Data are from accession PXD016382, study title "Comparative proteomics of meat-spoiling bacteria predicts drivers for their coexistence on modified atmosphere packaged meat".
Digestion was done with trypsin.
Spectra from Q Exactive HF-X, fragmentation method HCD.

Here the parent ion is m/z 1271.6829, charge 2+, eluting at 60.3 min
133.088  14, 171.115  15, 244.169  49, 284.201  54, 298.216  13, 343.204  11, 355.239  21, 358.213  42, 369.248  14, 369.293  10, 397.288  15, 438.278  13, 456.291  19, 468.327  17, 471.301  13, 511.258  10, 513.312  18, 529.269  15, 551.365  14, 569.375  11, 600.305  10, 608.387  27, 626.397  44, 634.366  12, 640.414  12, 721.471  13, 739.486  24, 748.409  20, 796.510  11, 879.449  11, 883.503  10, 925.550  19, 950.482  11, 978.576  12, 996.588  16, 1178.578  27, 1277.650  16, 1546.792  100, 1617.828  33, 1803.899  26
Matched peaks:
244.169	y2 +PK
358.213	y3 +N
471.301	y4 +I
634.366	y5 +Y
748.409	y6 +N
879.449	y7 +M
950.482	y8 +A
1178.578	y10 +NN
1277.650	y11 +V
1546.792	y14 +PTA
1617.828	y15 +A
1803.899	y17 +GE
171.115	b2 +VA
284.201	b3 +L
397.288	b4 +I
468.327	b5 +A
569.375	b6 +T
626.397	b7 +G
739.486	b8 +L
796.510	b9 +G
925.550	b10 +E
996.588	b11 +A
551.365	b6-H2O
608.387	b7-H2O
721.471	b8-H2O
978.576	b11-H2O
369.293	a4
298.216	internal-ALI
343.204	internal-IATG
Plausible peptides:
#1 VALIATGLGEAPTAVNNAMNYINPK - 0.90
Chemical formula: C112H184N30O35S
Calculated monoisotopic mass: 2541.3261 Da
Mass error: +9.9 ppm
Backbone bonds with an ion: 19 of 24
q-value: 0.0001
Precursor neutral mass: 2541.351 Da
Order not fixed by the main ion series: V1-A2, P12-A14, P24-K25